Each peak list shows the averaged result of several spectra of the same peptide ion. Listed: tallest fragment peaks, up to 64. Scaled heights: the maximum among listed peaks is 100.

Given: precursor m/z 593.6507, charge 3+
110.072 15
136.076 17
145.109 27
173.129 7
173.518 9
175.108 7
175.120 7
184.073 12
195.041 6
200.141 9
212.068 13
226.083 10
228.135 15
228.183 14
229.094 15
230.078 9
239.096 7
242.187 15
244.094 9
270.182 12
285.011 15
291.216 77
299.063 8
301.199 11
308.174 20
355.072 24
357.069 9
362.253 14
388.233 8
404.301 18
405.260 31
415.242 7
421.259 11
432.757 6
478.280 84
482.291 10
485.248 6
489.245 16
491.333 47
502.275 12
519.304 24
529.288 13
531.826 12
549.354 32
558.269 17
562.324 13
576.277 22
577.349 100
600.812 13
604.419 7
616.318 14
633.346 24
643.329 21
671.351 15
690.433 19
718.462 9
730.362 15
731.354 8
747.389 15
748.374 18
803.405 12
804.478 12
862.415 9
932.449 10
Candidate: (itraq4)-NTESINEENISIK(itraq4)
Est. probability: 99%
Next best: none
Modified residues: an iTRAQ 4-plex tag on the N-terminus and an iTRAQ 4-plex tag on K13 | Theoretical neutral mass: 1777.9301 Da | Bonds covered: 9 of 12 | Order taken from the database: N1-E3, I5-N6
Peaks accounted for: y_1+ at 291.216 | y_3+ at 491.333 | intact tag at 145.109 | b_4+ at 576.277 | y_2+ at 404.301 | b_4-H2O+ at 558.269 | b_3+ at 489.245 | b_5-H2O+ at 671.351 | b_6+ at 803.405 | b_7+ at 932.449 | y_5+ at 718.462 | y_4+ at 604.419

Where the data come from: Organism(s): Plasmodium falciparum. Precursor fragmentation: HCD.